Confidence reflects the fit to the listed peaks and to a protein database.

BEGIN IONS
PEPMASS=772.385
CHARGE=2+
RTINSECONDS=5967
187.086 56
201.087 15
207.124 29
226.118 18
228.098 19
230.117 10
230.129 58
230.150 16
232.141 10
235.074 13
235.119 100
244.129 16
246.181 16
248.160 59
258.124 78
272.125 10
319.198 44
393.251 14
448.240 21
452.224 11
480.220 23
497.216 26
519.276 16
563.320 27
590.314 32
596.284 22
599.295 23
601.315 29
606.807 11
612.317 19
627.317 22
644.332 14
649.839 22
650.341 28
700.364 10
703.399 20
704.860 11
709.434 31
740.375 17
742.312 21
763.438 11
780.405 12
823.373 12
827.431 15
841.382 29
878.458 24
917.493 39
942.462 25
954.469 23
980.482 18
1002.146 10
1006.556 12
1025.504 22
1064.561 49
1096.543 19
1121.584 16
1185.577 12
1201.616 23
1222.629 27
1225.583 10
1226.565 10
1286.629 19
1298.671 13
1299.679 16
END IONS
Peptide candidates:
- GSTPHFDVIAAEATK	90%
PTMs: none | Formula: C68H106N18O23 | Monoisotopic mass: 1542.7678 Da | Intensity explained: 46% | Backbone bonds with an ion: 12 of 14 | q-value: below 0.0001 | Organism: Chlorobaculum tepidum
Fragment annotation: b3-H2O at 228.10, y2-H2O at 230.15, y2 at 248.16, internal AAE at 272.13, y3 at 319.20, y4 at 448.24, a5 at 452.22, b5 at 480.22, internal PHFD at 497.22, y5 at 519.28, y6 at 590.31, internal PHFDV at 596.28, y11(2+) at 601.32, y12(2+) at 649.84, y12(2+)+i at 650.34, y13(2+) at 700.36, y7 at 703.40, b7 at 742.31, b8-H2O at 823.37, b8 at 841.38, y9 at 917.49, b9 at 954.47, b10 at 1025.50, y10 at 1064.56, b11 at 1096.54, y11 at 1201.62, b12 at 1225.58, y12 at 1298.67, y12+i at 1299.68
Probable co-eluting peptide: AWTDKDTVSM[Oxidation]FVK (2+, m/z 772.38): y2 at 246.18, b2 at 258.12, y3 at 393.25, y5 at 627.32, y7 at 827.43, y8 at 942.46, y10 at 1185.58, y11 at 1286.63

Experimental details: Organism: Chlorobaculum tepidum TLS. Sample details: material: whole cell lysate; time: 20 hours post incubation. For digestion, trypsin was used. Fragmentation was carried out by HCD.